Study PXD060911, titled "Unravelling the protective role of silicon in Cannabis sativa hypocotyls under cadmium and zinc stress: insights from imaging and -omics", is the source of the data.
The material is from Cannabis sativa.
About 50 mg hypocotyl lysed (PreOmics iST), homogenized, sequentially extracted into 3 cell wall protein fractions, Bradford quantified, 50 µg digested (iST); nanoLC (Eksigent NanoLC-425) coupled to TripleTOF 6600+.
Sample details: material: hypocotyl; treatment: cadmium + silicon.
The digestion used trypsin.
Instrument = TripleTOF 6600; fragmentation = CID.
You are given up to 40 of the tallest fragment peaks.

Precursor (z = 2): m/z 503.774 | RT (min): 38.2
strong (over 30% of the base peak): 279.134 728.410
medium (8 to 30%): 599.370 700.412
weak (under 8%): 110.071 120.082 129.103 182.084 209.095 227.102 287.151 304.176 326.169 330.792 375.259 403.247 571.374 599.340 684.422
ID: FRVPVEPY
Match confidence: 99%
Mods: none
Formula: C49H71N11O12
Backbone bonds with an ion: 5 of 7
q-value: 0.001
Measured neutral mass: 1005.533 Da
Identified fragments:
- 120.082: immonium F
- 182.084: y1
- 209.095: internal EP-H2O
- 227.102: internal EP
- 279.134: y2
- 287.151: b2-NH3
- 304.176: b2
- 403.247: b3
- 571.374: a5
- 599.370: b5
- 700.412: a6
- 728.410: b6